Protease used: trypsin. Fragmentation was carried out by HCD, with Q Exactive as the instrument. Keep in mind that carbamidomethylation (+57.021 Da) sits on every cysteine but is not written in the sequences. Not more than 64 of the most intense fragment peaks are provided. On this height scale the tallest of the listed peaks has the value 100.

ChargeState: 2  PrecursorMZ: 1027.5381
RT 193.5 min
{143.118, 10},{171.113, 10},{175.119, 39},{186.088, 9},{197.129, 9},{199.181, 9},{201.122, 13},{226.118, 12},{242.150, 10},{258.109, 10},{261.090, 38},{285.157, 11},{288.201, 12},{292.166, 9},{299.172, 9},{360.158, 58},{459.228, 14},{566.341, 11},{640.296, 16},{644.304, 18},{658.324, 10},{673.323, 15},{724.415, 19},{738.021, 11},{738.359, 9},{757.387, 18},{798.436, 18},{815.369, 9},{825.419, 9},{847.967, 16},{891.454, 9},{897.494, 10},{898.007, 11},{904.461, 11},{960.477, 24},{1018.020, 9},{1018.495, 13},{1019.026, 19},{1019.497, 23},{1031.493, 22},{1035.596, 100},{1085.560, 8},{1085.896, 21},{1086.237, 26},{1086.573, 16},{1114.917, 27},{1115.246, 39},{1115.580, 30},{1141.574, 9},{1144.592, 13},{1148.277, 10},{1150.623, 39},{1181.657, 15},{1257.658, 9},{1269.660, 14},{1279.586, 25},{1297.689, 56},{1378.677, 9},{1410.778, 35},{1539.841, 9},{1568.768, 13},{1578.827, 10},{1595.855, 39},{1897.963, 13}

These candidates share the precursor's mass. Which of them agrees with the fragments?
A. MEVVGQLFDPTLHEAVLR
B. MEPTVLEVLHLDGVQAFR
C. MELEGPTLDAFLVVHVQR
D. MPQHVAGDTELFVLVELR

Option A. Tally of matched b and y ions: 18 for A, 4 for B, 3 for C and 2 for D.

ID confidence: very strong, 99%
Explained peaks:
  143.118 int(AV-CO)
  171.113 int(AV)
  175.119 y1+
  186.088 int(GQ)
  242.150 int(QL)
  261.090 b2+
  285.157 int(VGQ)
  288.201 y2+
  299.172 int(GQL)
  360.158 b3+
  459.228 b4+
  644.304 b6+
  724.415 y6+
  757.387 b7+
  798.436 y14++
  847.967 y15++
  897.494 y16++
  904.461 b8+
  1019.026 p-NH3++
  1019.497 b9+
  1035.596 y9+
  1150.623 y10+
  1297.689 y11+
  1410.778 y12+
  1578.827 y14-NH3+
  1595.855 y14+